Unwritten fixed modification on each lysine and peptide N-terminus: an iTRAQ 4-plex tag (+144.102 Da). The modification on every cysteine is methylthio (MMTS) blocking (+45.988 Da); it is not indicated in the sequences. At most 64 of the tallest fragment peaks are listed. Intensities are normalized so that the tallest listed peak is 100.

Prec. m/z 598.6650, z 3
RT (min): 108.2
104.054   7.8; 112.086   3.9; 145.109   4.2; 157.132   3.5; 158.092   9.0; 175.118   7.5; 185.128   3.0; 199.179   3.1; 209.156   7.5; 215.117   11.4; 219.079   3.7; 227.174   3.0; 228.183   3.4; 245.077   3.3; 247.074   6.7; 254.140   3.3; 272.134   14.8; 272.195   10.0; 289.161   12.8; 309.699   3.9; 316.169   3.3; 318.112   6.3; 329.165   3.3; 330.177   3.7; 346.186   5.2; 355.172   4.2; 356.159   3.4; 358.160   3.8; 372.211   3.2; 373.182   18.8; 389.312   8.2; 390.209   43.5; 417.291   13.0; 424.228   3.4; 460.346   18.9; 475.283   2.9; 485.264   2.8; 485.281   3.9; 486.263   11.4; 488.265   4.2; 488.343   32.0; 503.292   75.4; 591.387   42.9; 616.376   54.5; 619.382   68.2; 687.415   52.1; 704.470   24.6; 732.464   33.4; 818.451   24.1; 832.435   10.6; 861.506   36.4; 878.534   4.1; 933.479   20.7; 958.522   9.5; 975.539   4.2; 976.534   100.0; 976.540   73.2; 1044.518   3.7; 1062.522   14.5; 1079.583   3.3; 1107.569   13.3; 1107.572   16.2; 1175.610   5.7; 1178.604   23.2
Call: KAMLEDMAILTGGR (confident, 99%)
Modified residues: only the fixed ones
Elemental formula: C71[13C]6H136N20[15N]2O22S2
Theoretical neutral mass: 1792.9783 Da
Intensity explained: 79%
Protein match: Chaperonin GroEL (groEL, B5EN19)
Protein positions: 286-299
Organism: Acidithiobacillus ferrooxidans
Stretches of unproven order: none
Fragment matches: 175.118 y1, 289.161 y3, 390.209 y4, 503.292 y5, 616.376 y6, 687.415 y7, 818.451 y8, 933.479 y9, 1062.522 y10, 1175.610 y11, 209.156 b1^2, 488.343 b2, 619.382 b3, 732.464 b4, 861.506 b5, 976.540 b6, 1107.572 b7, 1178.604 b8, 158.092 y1-17, 272.134 y3-17, 373.182 y4-17, 485.281 y5-18, 486.263 y5-17, 1044.518 y10-18, 958.522 b6-18, 389.312 a1, 460.346 a2, 591.387 a3, 704.470 a4, 1079.583 a7, 157.132 int. AI-28, 185.128 int. AI, 199.179 int. IL-28, 219.079 int. DM-28, 227.174 int. IL, 245.077 int. ED, 247.074 int. DM, 316.169 int. AML, 318.112 int. DMA, 358.160 int. LED, 104.054 M immonium, 112.086 R-17 immonium, 145.109 tag ion

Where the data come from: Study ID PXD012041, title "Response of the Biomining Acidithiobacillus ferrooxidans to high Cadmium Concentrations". organism=Acidithiobacillus ferrooxidans ATCC 53993. Conditions of this sample: strain: ATCC 53993; material: cells; itraq mix: control (114), adapted to 100 mM CdSO4 (115), 60 min shock in 75 mM CdSO4 (116). Cleavage enzyme: trypsin. MS used: TripleTOF 5600.